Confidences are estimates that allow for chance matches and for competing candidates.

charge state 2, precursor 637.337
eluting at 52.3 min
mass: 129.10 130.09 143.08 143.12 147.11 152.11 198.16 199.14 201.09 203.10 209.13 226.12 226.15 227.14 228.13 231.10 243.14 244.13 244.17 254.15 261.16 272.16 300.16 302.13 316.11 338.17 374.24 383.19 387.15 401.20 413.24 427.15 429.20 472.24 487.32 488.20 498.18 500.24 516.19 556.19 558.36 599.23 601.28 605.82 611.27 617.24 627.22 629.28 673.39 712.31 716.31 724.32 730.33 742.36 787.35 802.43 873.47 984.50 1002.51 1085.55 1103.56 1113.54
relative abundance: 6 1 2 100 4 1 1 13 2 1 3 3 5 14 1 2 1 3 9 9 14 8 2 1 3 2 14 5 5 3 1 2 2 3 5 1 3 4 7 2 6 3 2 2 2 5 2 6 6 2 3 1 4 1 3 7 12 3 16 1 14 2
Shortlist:
1. (cam)-LTEAEDAIINK (confidence 80%)
Observed mass: 1272.659 Da
Assignments: 129.10 is y1-H2O | 130.09 is y1-NH3 | 143.12 is a1 | 147.11 is y1 | 201.09 is int. EA | 203.10 is int. TE-CO | 228.13 is int. IN | 231.10 is int. TE | 243.14 is y2-H2O | 244.13 is y2-NH3 | 244.17 is a2 | 254.15 is b2-H2O | 261.16 is y2 | 272.16 is b2 | 300.16 is int. DAI | 302.13 is int. TEA | 316.11 is int. AED | 374.24 is y3 | 383.19 is b3-H2O | 387.15 is int. AEDA | 401.20 is b3 | 413.24 is int. DAII | 429.20 is int. EDAI | 472.24 is b4 | 487.32 is y4 | 558.36 is y5 | 601.28 is b5 | 673.39 is y6 | 716.31 is b6 | 787.35 is b7 | 802.43 is y7 | 873.47 is y8 | 984.50 is y9-H2O | 1002.51 is y9 | 1085.55 is y10-H2O | 1103.56 is y10

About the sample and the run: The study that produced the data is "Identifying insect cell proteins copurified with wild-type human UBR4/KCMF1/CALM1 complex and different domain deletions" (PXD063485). The sample comes from Trichoplusia ni. Conditions of this sample: strain: High Five cells; material: purified recombinant human UBR4/KCMF1/CALM1 complex with copurified insect proteins; extract: HisTrap affinity and size-exclusion purification. Proteins were digested with trypsin. Spectra were acquired by HCD fragmentation; the instrument was Orbitrap Exploris 480.